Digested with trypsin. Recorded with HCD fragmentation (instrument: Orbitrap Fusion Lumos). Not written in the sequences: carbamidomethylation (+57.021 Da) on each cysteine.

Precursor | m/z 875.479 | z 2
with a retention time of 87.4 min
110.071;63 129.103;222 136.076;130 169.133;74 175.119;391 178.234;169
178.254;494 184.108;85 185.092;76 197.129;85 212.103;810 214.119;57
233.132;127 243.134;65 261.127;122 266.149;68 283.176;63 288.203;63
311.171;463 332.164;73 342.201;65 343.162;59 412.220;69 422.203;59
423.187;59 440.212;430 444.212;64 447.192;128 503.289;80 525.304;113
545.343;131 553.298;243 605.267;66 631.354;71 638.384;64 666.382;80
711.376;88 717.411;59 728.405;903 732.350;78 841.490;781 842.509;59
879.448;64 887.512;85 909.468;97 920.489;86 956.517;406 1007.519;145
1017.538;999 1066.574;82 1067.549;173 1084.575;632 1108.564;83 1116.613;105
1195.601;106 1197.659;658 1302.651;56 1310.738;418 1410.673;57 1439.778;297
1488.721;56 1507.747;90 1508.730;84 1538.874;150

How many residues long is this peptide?
Its length is 16 residues.

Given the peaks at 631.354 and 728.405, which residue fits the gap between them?
A difference of 97.051 is observed; it matches proline (P), residue mass 97.053.

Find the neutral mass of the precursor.
Neutral mass = 2 × (m/z − 1.00728) = 1748.943 Da.

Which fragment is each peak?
[(175.119, "y1 +R"), (503.289, "y4 +TIN"), (631.354, "y6 +GA"), (728.405, "y7 +P"), (841.490, "y8 +L"), (956.517, "y9 +D"), (1084.575, "y10 +Q"), (1197.659, "y11 +L"), (1310.738, "y12 +L"), (1439.778, "y13 +E"), (212.103, "b2 +PN"), (311.171, "b3 +V"), (440.212, "b4 +E"), (553.298, "b5 +L"), (666.382, "b6 +L"), (909.468, "b8 +QD"), (711.376, "y7-NH3"), (1066.574, "y10-H2O"), (1067.549, "y10-NH3"), (422.203, "b4-H2O"), (423.187, "b4-NH3"), (184.108, "a2"), (283.176, "a3"), (412.220, "a4"), (525.304, "a5"), (638.384, "a6"), (214.119, "int NV"), (243.134, "int EL"), (342.201, "int VEL"), (343.162, "int NVE")]

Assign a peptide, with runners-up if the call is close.
* PNVELLQDLPGATINR, 99%

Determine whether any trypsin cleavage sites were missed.
Missed sites: 0.

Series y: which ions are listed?
y1, y4, y6, y7, y8, y9, y10, y11, y12 and y13.